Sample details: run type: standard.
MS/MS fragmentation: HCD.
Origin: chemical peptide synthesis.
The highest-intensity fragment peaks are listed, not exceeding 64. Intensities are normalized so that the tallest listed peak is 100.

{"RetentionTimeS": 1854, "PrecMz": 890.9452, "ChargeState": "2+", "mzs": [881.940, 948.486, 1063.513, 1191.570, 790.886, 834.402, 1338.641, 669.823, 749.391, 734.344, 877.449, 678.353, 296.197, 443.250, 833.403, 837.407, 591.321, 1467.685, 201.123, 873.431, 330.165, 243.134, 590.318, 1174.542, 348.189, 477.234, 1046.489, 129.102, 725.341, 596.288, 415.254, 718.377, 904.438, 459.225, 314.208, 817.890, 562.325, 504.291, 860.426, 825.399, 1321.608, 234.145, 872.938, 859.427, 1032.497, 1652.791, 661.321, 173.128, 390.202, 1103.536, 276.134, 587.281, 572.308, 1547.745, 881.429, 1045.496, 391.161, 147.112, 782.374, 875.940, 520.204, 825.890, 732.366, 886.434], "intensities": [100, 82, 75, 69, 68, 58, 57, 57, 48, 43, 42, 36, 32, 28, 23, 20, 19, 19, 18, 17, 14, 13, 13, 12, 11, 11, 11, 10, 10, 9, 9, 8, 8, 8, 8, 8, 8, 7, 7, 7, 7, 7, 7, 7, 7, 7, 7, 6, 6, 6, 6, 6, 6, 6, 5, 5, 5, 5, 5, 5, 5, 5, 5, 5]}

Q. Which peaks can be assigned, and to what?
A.
- y1 +K, 147.112
- y2 +S, 234.145
- y3 +N, 348.189
- y4 +R, 504.291
- y5 +S, 591.321
- y6 +S, 678.353
- y7 +A, 749.391
- y8 +Q, 877.449
- y9 +A, 948.486
- y10 +D, 1063.513
- y11 +Q, 1191.570
- y11++, 596.288
- y12 +F, 1338.641
- y12++, 669.823
- y13 +E, 1467.685
- y13++, 734.344
- y14++ +L, 790.886
- y15++ +S, 834.402
- b2 +LS, 201.123
- b3 +L, 314.208
- b4 +E, 443.250
- b5 +F, 590.318
- b6 +Q, 718.377
- b7 +D, 833.403
- b8 +A, 904.438
- b9 +Q, 1032.497
- b10 +A, 1103.536
- b14, 1547.745
- b15++ +S, 817.890
- y1-H2O, 129.102
- y6-NH3, 661.321
- y7-NH3, 732.366
- y8-NH3, 860.426
- y10-H2O, 1045.496
- y10-NH3, 1046.489
- y11-NH3, 1174.542
- y11-H2O++, 587.281
- y12-NH3, 1321.608
- y13-H2O++, 725.341
- y14-NH3++, 782.374
- y15-H2O++, 825.399
- y15-NH3++, 825.890
- b3-H2O, 296.197
- b5-H2O, 572.308
- b8-H2O, 886.434
- a2, 173.128
- a4, 415.254
- a5, 562.325
- precursor-H2O++, 881.940
- int(LE), 243.134
- int(FQ), 276.134
- int(SLE), 330.165
- int(LEF), 390.202
- int(FQD), 391.161
- int(SLEF), 477.234
- int(EFQD), 520.204

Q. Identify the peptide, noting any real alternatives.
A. LSLEFQDAQASSRNSK
Match confidence: 0.99

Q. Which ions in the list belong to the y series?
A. y1, y2, y3, y4, y5, y6, y7, y8, y9, y10, y11, y12, y13, y14 and y15.

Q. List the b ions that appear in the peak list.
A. b2, b3, b4, b5, b6, b7, b8, b9, b10, b14 and b15.